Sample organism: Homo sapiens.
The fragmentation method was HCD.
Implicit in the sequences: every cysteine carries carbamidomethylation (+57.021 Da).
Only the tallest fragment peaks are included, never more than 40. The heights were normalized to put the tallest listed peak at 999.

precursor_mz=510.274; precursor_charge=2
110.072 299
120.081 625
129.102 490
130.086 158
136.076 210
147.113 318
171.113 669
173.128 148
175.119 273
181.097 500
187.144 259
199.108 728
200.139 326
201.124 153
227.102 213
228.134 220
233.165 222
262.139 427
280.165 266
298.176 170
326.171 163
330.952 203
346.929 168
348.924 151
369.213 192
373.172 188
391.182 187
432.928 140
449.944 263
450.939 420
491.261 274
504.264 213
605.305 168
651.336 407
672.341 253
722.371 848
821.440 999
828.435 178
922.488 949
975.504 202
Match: PTVAFLEDK
Confidence in the match: secure
Molecular formula: C47H74N10O15; Monoisotopic mass: 1018.5335 Da; Cleavages seen: 8 of 8; Source protein: Large ribosomal subunit protein uL4m (MRPL4, Q9BYD3); Position in protein: 264-272; Taxon: Homo sapiens
Fragment ions: imm(F) = 120.08; y1-H2O = 129.10; y1-NH3 = 130.09; y1 = 147.11; a2 = 171.11; int TV-CO = 173.13; b2-H2O = 181.10; b2 = 199.11; int TV = 201.12; y2 = 262.14; b3-H2O = 280.17; b3 = 298.18; y5++ = 326.17; b4 = 369.21; y3-H2O = 373.17; y3 = 391.18; y4 = 504.26; y5 = 651.34; y6 = 722.37; y7 = 821.44; y8 = 922.49